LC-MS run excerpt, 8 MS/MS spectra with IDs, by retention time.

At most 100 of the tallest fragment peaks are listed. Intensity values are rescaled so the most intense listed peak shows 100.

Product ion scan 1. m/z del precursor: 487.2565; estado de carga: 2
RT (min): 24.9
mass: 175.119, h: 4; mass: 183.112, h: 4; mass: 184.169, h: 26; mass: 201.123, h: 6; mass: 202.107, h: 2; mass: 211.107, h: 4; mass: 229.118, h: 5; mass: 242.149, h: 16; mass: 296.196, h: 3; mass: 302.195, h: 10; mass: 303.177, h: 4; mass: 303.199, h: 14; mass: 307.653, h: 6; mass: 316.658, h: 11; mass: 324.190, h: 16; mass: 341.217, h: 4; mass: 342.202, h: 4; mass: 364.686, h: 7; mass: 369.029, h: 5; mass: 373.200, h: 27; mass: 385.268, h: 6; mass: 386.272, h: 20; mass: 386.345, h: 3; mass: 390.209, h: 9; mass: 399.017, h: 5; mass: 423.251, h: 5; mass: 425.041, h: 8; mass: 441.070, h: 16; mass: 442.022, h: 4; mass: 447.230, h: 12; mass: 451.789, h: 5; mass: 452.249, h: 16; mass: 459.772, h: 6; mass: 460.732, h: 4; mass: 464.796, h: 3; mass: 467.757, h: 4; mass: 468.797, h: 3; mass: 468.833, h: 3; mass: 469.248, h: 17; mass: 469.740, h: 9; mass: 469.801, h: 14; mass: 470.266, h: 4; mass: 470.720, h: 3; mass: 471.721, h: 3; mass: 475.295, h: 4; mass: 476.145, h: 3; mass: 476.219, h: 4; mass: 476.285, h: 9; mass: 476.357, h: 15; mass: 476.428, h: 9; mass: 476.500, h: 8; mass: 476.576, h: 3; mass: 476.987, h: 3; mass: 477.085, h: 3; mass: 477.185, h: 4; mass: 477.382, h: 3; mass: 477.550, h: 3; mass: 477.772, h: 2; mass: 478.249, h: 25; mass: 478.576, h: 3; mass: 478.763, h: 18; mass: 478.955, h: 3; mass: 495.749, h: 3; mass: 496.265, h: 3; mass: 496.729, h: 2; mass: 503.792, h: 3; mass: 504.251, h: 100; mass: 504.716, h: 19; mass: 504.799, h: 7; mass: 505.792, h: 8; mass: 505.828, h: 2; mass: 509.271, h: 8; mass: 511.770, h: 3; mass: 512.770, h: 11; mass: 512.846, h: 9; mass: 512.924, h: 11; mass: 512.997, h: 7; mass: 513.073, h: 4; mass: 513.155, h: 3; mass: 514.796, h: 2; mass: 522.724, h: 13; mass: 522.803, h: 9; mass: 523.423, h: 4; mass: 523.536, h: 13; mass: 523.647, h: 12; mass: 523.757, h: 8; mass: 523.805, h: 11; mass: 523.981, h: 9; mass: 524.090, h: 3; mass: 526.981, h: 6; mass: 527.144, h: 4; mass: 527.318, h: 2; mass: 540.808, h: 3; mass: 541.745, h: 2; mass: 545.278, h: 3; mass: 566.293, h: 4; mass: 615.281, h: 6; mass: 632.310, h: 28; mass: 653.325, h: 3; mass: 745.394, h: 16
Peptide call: EVLQGGSQR
Est. probability: 99%
Alternatives: -
Monoisotopic mass: 972.4989 Da; Error: -0.4 ppm; Bonds covered: 7 of 8; Organism: Homo sapiens
Annotated peaks: 504.251 -> y_5 | 632.310 -> y_6 | 373.200 -> y_7++ | 478.249 -> precursor-H2O++ | 745.394 -> y_7 | 324.190 -> b_3-H2O | 452.249 -> b_4-H2O | 447.230 -> y_4 | 316.658 -> y_6++ | 390.209 -> y_3 | 509.271 -> b_5-H2O | 364.686 -> y_7-NH3++ | 307.653 -> y_6-H2O++ | 201.123 -> a_2 | 615.281 -> y_6-NH3 | 229.118 -> b_2 | 566.293 -> b_6-H2O | 341.217 -> int(VLQ) | 303.177 -> y_2 | 211.107 -> b_2-H2O | 175.119 -> y_1 | 342.202 -> b_3 | 653.325 -> b_7-H2O

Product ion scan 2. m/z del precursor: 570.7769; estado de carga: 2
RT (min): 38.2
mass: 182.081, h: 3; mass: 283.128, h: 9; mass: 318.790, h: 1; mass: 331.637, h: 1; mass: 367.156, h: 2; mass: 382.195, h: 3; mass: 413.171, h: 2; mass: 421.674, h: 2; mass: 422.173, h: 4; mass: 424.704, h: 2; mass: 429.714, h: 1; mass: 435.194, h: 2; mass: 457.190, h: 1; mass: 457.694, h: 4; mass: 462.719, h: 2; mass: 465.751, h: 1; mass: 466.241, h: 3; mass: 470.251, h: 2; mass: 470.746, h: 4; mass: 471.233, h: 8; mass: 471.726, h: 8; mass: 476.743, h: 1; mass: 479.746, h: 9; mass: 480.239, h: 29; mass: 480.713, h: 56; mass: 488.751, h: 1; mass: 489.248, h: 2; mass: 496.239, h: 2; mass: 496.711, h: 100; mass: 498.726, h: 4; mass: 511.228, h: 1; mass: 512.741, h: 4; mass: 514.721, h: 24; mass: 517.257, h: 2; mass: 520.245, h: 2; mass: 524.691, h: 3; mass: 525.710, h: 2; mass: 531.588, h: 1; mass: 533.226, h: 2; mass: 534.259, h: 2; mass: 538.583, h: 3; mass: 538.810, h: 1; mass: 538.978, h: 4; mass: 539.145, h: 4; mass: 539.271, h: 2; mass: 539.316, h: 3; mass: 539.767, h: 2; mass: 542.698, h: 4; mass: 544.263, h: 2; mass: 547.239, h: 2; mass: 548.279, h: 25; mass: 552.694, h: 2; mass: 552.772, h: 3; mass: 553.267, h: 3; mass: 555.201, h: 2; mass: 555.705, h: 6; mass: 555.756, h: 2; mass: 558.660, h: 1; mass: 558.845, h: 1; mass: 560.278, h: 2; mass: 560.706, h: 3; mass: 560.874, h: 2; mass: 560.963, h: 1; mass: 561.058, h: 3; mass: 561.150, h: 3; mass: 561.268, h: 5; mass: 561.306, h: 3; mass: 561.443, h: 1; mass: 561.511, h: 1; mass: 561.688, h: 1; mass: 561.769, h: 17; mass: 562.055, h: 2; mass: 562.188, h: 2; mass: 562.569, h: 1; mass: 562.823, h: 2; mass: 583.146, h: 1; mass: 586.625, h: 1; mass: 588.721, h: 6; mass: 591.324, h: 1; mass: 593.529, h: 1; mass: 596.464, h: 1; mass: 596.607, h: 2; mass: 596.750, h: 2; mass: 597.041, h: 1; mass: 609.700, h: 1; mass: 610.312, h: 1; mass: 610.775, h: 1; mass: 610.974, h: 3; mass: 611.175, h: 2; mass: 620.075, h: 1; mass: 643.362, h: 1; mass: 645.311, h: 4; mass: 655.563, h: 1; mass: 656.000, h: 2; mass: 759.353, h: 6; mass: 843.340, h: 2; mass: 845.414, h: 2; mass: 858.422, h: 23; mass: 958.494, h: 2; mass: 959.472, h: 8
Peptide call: GMQRATNVTY
Est. probability: 99%
Alternatives: -
Monoisotopic mass: 1139.5393 Da; Error: -0.1 ppm; Bonds covered: 6 of 9; Organism: Homo sapiens
Annotated peaks: 480.239 -> b_9++ | 858.422 -> b_8 | 561.769 -> precursor-H2O++ | 283.128 -> y_2 | 959.472 -> b_9 | 471.233 -> b_9-H2O++ | 471.726 -> b_9-NH3++ | 759.353 -> b_7 | 645.311 -> b_6 | 182.081 -> y_1 | 382.195 -> y_3 | 496.239 -> y_4 | 544.263 -> b_5 | 429.714 -> b_8++ | 476.743 -> y_8++

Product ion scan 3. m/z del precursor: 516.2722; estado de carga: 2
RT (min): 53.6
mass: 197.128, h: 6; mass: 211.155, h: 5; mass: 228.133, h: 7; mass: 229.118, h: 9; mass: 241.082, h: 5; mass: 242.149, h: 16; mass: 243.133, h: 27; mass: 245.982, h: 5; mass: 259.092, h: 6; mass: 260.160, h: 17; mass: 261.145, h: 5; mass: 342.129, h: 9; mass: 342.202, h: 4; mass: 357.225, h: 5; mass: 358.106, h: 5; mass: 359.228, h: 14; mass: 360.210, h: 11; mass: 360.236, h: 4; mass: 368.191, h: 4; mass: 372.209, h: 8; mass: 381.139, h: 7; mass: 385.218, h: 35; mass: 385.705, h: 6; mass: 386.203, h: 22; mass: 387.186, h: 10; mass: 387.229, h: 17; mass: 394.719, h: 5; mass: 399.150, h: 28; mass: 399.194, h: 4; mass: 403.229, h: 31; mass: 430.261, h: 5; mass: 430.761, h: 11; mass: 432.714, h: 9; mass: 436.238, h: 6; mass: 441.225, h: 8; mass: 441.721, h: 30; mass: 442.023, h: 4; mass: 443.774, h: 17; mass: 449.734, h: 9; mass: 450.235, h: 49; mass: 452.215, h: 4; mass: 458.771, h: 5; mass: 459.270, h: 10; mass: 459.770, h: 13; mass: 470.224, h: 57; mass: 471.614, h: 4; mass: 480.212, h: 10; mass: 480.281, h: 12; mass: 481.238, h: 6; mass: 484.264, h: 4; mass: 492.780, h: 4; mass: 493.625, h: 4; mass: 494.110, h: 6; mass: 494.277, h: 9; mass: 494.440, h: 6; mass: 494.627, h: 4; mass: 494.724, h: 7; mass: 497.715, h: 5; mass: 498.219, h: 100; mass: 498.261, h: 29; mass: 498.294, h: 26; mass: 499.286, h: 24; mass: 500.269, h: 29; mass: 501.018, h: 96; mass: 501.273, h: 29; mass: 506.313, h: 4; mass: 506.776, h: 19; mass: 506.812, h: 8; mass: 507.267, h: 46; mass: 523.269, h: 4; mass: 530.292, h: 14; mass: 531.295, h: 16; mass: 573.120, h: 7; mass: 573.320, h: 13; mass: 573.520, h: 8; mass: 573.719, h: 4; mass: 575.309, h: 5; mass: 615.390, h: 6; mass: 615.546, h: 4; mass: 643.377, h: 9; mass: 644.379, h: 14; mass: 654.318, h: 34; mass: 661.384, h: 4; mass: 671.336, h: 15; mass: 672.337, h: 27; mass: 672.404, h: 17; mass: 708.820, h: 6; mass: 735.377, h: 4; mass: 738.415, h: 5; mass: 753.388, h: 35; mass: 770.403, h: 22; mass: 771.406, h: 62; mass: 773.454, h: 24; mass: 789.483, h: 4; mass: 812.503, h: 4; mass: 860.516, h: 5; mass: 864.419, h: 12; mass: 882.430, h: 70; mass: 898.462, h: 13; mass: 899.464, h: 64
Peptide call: EETGVRVEL
Est. probability: 99%
Alternatives: -
Monoisotopic mass: 1030.5295 Da; Error: +0.3 ppm; Bonds covered: 5 of 8; Organism: Homo sapiens
Annotated peaks: 498.219 -> b_5-H2O | 882.430 -> b_8-H2O | 771.406 -> b_7 | 507.267 -> precursor-H2O++ | 385.218 -> int(RVE) | 753.388 -> b_7-H2O | 654.318 -> b_6-H2O | 441.721 -> b_8-H2O++ | 399.150 -> b_4-H2O | 672.337 -> b_6 | 243.133 -> y_2-H2O | 498.294 -> y_4-H2O | 773.454 -> y_7 | 499.286 -> y_4-NH3 | 386.203 -> b_7++ | 387.229 -> y_7++ | 672.404 -> y_6 | 360.210 -> y_3 | 342.129 -> b_3-H2O | 615.390 -> y_5 | 259.092 -> b_2 | 261.145 -> y_2 | 241.082 -> b_2-H2O | 342.202 -> y_3-H2O
Probable second peptide in the scan: KEEIGNVQL (2+, m/z 515.28): 260.160 -> y_2 | 359.228 -> y_3 | 387.186 -> b_3 | 500.269 -> b_4 | 530.292 -> y_5 | 643.377 -> y_6 | 671.336 -> b_6 | 770.403 -> b_7 | 898.462 -> b_8

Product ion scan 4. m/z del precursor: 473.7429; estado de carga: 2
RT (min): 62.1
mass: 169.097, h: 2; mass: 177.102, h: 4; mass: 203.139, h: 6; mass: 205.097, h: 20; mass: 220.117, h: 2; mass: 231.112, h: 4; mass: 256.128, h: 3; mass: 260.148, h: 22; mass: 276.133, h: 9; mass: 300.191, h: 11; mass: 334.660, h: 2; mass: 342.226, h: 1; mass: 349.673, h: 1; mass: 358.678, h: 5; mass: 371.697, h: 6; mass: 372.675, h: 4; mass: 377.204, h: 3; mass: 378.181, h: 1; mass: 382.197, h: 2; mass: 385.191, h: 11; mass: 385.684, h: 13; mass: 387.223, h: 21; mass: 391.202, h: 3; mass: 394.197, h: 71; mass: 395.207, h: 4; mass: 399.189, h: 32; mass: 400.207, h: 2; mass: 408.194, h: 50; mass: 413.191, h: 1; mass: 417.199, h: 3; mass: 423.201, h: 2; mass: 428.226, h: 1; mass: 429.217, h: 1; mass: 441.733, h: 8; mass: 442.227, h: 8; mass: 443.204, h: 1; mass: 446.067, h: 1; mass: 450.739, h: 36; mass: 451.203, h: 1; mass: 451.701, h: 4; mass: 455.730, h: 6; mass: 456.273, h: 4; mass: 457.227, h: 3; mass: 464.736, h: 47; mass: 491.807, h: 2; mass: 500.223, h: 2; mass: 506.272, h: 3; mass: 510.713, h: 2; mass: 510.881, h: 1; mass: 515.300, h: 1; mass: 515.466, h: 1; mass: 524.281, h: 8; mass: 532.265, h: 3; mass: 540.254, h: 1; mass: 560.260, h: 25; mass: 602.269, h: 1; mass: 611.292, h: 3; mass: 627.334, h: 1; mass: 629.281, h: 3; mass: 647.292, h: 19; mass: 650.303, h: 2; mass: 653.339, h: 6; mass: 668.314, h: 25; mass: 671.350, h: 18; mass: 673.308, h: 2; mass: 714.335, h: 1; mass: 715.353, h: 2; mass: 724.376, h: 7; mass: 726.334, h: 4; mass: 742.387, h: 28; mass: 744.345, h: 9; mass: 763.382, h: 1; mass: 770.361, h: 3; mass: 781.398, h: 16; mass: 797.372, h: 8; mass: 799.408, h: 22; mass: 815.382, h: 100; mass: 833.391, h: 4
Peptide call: FGAFHSPAL
Est. probability: 99%
Alternatives: -
Monoisotopic mass: 945.4709 Da; Error: +0.4 ppm; Bonds covered: 8 of 8; Organism: Homo sapiens
Annotated peaks: 815.382 -> b_8 | 408.194 -> b_8++ | 464.736 -> precursor-H2O++ | 399.189 -> b_8-H2O++ | 742.387 -> y_7 | 560.260 -> b_5 | 799.408 -> y_8 | 387.223 -> y_4 | 205.097 -> b_2 | 647.292 -> b_6 | 671.350 -> y_6 | 781.398 -> y_8-H2O | 300.191 -> y_3 | 744.345 -> b_7 | 276.133 -> b_3 | 524.281 -> y_5 | 797.372 -> b_8-H2O | 724.376 -> y_7-H2O | 371.697 -> y_7++ | 653.339 -> y_6-H2O | 203.139 -> y_2 | 726.334 -> b_7-H2O | 177.102 -> a_2 | 372.675 -> b_7++ | 395.207 -> a_4 | 391.202 -> y_8-H2O++ | 629.281 -> b_6-H2O | 506.272 -> y_5-H2O | 532.265 -> a_5 | 256.128 -> int(SPA) | 169.097 -> int(PA) | 400.207 -> y_8++ | 423.201 -> b_4 | 443.204 -> int(AFHS) | 413.191 -> int(GAFH)

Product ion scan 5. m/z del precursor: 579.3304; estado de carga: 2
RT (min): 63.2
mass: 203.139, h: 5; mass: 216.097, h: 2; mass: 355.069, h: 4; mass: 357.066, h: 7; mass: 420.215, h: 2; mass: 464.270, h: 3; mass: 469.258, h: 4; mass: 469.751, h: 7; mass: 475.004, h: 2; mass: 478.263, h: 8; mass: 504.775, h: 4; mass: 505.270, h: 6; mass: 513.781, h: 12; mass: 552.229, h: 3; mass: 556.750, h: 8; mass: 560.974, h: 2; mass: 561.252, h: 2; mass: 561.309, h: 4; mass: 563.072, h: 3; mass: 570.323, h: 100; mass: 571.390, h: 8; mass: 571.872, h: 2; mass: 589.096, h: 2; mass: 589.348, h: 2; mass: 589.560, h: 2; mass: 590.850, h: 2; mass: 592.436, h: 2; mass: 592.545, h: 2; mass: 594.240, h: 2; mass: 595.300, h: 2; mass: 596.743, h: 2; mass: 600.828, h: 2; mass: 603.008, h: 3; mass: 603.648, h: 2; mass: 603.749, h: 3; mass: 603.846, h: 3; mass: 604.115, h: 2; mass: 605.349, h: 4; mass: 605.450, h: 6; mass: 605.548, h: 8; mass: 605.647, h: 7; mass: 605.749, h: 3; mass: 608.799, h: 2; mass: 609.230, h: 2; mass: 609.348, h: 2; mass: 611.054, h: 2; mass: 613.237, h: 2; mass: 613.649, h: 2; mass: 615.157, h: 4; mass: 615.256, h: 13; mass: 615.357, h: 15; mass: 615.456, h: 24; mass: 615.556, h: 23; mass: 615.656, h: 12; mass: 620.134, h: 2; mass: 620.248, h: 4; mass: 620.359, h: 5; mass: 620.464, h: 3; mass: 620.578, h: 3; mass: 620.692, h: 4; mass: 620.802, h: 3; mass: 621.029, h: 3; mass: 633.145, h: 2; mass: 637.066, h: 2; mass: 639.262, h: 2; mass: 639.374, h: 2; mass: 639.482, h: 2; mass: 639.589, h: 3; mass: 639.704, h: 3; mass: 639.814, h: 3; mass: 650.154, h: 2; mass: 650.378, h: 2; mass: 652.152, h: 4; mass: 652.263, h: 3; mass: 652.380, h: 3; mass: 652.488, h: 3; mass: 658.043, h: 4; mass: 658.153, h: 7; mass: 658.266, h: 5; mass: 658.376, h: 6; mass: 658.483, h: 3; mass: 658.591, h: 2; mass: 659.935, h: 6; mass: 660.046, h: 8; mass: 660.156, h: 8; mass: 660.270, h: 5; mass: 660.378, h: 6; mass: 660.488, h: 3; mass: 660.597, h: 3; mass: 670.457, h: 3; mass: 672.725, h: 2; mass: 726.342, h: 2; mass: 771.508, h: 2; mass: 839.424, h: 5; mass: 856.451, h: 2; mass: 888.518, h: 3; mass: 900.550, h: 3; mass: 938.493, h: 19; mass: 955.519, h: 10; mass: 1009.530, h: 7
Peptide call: QEETVRIVAL
Est. probability: 99%
Alternatives: -
Monoisotopic mass: 1156.6452 Da; Error: +0.9 ppm; Bonds covered: 7 of 9
Annotated peaks: 570.323 -> precursor-H2O++ | 938.493 -> b_8-NH3 | 513.781 -> b_9++ | 955.519 -> b_8 | 571.390 -> y_5 | 478.263 -> b_8++ | 1009.530 -> b_9-NH3 | 469.751 -> b_8-NH3++ | 505.270 -> b_9-NH3++ | 203.139 -> y_2 | 839.424 -> b_7-NH3 | 469.258 -> b_8-H2O++ | 504.775 -> b_9-H2O++ | 900.550 -> y_8 | 670.457 -> y_6 | 726.342 -> b_6-NH3 | 771.508 -> y_7 | 856.451 -> b_7 | 420.215 -> b_7-NH3++

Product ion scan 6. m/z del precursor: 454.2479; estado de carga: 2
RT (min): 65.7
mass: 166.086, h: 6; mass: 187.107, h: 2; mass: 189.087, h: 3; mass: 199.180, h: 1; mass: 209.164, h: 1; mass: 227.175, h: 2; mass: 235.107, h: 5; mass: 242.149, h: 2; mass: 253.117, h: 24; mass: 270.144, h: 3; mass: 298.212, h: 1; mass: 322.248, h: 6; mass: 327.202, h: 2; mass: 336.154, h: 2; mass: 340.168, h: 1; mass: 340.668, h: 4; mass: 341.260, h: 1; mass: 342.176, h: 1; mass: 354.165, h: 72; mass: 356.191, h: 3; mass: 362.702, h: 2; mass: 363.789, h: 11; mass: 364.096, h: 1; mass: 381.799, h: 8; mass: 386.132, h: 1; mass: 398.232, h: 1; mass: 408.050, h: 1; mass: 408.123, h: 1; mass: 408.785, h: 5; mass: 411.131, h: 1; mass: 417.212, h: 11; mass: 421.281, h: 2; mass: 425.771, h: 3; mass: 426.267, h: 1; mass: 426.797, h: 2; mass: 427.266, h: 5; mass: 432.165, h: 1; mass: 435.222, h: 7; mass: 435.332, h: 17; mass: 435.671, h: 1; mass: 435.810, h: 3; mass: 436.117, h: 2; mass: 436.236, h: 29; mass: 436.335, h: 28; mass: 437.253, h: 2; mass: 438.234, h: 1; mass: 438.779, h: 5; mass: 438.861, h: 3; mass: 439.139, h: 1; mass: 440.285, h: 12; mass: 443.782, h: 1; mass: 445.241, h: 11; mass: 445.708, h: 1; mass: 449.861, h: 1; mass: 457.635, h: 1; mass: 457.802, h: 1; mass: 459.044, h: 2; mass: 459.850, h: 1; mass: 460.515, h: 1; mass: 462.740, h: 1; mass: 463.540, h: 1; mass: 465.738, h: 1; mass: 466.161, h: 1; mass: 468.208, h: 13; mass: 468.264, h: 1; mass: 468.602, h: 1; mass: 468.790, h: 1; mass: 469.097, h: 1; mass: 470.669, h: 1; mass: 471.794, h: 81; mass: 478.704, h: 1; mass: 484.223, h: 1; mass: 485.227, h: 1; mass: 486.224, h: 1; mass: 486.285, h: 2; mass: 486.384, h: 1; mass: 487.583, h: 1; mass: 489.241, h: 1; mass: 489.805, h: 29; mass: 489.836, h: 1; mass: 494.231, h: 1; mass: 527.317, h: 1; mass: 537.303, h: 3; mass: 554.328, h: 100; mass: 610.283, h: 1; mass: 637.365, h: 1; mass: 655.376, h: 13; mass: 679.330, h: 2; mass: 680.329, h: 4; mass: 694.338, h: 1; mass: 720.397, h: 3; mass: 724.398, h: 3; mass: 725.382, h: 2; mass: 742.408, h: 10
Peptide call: ALIAASQSF
Est. probability: 90%
Alternatives: -
Monoisotopic mass: 906.4811 Da; Error: +0.2 ppm; Bonds covered: 5 of 8; Organism: Homo sapiens
Annotated peaks: 253.117 -> y_2 | 655.376 -> b_7 | 468.208 -> y_4 | 440.285 -> b_5 | 445.241 -> precursor-H2O++ | 742.408 -> b_8 | 166.086 -> y_1 | 235.107 -> y_2-H2O | 724.398 -> b_8-H2O | 725.382 -> b_8-NH3 | 610.283 -> y_6 | 637.365 -> b_7-H2O | 298.212 -> b_3 | 527.317 -> b_6

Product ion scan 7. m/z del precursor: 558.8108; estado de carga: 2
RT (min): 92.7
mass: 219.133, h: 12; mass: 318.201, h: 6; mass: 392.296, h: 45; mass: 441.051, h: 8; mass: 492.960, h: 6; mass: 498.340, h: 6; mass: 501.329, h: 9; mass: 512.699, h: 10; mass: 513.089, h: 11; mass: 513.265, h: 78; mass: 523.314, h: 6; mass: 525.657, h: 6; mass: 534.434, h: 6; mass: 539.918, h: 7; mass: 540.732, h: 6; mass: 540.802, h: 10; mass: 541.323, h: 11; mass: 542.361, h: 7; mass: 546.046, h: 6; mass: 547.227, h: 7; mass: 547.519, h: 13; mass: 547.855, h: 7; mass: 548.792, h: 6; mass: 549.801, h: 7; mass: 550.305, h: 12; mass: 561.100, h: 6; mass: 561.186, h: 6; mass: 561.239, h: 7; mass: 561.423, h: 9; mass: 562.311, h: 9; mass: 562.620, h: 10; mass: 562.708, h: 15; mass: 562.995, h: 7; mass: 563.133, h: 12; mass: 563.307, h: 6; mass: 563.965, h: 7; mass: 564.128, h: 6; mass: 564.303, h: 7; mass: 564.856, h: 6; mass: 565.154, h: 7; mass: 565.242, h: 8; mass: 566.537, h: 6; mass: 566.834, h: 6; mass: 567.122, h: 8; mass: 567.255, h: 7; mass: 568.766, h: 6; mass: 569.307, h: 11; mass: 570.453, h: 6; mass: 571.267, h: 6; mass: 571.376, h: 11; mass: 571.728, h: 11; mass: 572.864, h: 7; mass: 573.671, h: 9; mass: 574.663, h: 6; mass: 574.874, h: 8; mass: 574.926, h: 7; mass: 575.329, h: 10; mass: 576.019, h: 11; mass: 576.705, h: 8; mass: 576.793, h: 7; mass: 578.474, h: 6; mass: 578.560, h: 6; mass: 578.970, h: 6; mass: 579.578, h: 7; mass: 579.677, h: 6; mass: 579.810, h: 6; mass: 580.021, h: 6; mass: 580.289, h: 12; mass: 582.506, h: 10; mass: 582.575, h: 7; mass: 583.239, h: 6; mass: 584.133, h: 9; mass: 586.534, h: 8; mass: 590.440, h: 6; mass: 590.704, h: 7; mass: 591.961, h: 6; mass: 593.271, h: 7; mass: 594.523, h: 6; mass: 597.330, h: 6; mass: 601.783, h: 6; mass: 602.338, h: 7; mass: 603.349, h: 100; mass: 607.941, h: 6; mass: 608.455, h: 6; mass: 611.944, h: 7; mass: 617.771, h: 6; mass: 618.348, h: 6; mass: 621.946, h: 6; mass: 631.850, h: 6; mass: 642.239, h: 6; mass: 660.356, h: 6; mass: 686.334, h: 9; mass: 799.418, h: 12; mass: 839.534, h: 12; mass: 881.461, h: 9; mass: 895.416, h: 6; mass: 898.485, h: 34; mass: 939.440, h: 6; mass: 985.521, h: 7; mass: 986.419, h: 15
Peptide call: TELLDNIVSL
Est. probability: 90%
Alternatives: -
Monoisotopic mass: 1115.6074 Da; Error: -0.3 ppm; Bonds covered: 5 of 9; Organism: Homo sapiens
Annotated peaks: 898.485 -> b_8 | 799.418 -> b_7 | 219.133 -> y_2 | 881.461 -> b_8-NH3 | 686.334 -> b_6 | 549.801 -> precursor-H2O++ | 985.521 -> b_9 | 318.201 -> y_3 | 660.356 -> y_6

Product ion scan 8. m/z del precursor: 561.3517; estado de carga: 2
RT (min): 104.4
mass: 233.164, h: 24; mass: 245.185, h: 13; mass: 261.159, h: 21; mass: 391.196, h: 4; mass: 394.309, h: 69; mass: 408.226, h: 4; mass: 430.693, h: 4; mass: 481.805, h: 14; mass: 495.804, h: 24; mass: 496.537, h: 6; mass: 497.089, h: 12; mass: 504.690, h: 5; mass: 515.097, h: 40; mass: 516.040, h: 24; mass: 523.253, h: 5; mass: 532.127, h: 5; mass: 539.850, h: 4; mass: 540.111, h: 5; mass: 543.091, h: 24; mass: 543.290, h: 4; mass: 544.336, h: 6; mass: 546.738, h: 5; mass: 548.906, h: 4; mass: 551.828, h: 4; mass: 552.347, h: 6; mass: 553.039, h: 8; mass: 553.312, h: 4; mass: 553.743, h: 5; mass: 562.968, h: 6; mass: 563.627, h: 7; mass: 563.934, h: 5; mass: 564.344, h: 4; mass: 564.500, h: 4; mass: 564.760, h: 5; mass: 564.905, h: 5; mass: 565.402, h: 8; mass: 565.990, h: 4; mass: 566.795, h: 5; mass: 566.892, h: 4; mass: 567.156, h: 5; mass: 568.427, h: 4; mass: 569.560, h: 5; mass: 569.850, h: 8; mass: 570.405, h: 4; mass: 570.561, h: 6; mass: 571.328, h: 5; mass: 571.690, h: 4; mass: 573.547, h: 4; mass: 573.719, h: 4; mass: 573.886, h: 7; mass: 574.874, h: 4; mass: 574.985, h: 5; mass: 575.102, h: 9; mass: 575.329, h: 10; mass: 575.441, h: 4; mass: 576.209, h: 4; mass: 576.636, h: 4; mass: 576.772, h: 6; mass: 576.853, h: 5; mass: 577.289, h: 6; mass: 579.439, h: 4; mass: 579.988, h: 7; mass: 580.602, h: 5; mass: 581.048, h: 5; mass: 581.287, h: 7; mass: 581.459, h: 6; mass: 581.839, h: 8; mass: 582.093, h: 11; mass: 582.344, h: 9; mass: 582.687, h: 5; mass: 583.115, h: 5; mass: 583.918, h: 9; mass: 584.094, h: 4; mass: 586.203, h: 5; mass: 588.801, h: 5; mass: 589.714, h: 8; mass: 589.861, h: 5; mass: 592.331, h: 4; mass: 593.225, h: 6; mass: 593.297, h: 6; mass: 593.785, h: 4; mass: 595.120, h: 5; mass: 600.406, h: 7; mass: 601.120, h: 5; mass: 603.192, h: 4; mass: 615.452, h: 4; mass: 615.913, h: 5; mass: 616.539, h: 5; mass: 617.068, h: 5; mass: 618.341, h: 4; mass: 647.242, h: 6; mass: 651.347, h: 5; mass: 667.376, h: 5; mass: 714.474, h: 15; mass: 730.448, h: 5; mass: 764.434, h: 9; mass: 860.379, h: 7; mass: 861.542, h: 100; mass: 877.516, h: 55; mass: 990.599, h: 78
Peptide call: FLFDKLLLI
Est. probability: 99%
Alternatives: -
Monoisotopic mass: 1120.6896 Da; Error: -0.7 ppm; Bonds covered: 7 of 8; Organism: Homo sapiens
Annotated peaks: 861.542 -> y_7 | 990.599 -> b_8 | 877.516 -> b_7 | 233.164 -> a_2 | 495.804 -> b_8++ | 261.159 -> b_2 | 714.474 -> y_6 | 245.185 -> y_2 | 764.434 -> b_6 | 552.347 -> precursor-H2O++ | 523.253 -> b_4 | 651.347 -> b_5 | 408.226 -> b_3 | 391.196 -> int(FDK)

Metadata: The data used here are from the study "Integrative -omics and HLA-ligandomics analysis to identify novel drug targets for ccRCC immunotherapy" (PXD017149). Taxon: Homo sapiens. Sample details: material: tumor tissue; clinical group: clear cell renal cell carcinoma; extract: HLA class I peptides (W6/32 immunoprecipitation). These are peptides measured without any protease digest. Run on LTQ Orbitrap, fragmented with CID.